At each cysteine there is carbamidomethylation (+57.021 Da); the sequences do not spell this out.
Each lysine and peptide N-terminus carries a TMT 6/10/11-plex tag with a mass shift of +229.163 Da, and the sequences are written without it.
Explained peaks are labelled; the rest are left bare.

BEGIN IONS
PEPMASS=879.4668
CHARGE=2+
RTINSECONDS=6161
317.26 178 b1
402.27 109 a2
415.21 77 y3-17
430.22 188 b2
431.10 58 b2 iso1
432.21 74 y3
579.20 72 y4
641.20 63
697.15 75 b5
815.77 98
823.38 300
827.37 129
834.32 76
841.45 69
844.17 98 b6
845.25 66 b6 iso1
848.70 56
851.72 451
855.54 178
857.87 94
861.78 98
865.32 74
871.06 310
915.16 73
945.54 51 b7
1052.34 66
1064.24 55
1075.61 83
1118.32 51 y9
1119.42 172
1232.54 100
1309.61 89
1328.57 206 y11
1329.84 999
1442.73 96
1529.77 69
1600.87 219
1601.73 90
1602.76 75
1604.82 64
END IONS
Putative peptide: SLPLGFTFSFPCR, probability 0.99
Modified residues: only the fixed ones
Calculated mass: 1756.9174 Da
Matched intensity: 23%
Termini: one end was not made by the enzyme
Residues whose order the peaks leave open: P3-L4, F8-S9, P11-R13

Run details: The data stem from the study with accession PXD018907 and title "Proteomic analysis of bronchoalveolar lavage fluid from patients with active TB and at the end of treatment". Sample organism: Homo sapiens. The sample: material: bronchoalveolar lavage fluid supernatant; mixed groups: active TB pretreatment and end of treatment in one TMT set; extract: albumin and IgG depleted, C18 StageTip fractionated peptides; fraction: fraction 9. enzyme=trypsin. The spectra come from Orbitrap Fusion Lumos, and fragmentation was by CID. The fragment scans are low resolution (about ±0.5 m/z).